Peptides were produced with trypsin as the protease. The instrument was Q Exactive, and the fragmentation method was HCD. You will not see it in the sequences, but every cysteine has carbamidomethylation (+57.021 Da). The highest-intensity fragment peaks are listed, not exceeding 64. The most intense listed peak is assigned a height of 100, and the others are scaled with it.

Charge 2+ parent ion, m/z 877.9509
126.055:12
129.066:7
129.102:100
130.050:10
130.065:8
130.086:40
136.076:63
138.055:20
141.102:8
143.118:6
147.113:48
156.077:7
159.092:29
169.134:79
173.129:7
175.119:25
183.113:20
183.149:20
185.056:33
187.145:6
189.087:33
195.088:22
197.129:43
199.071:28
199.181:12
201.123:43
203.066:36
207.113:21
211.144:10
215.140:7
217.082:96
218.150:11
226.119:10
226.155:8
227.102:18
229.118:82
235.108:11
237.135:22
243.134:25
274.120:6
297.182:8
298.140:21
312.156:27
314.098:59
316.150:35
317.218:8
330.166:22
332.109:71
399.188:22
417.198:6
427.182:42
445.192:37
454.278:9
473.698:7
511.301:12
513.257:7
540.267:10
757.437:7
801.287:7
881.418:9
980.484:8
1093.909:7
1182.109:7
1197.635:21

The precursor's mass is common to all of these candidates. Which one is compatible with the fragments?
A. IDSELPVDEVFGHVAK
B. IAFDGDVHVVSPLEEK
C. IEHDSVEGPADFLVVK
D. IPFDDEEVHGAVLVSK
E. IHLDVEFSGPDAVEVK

Candidate A: IDSELPVDEVFGHVAK. Per candidate, the matched b and y ions number 10 for A, 1 for B, 2 for C, 2 for D and 1 for E.

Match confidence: high, 99%
Assignments:
129.102,y1-H2O
229.118,b2
332.109,internal-DSE
314.098,internal-DSE-H2O
147.113,y1
201.123,a2
427.182,b4-H2O
130.086,y1-NH3
445.192,b4
316.150,b3
312.156,internal-PVD
330.166,internal-SEL
298.140,b3-H2O
1197.635,y11
511.301,y5
218.150,y2
540.267,b5-H2O
454.278,y4
317.218,y3
757.437,y7
417.198,a4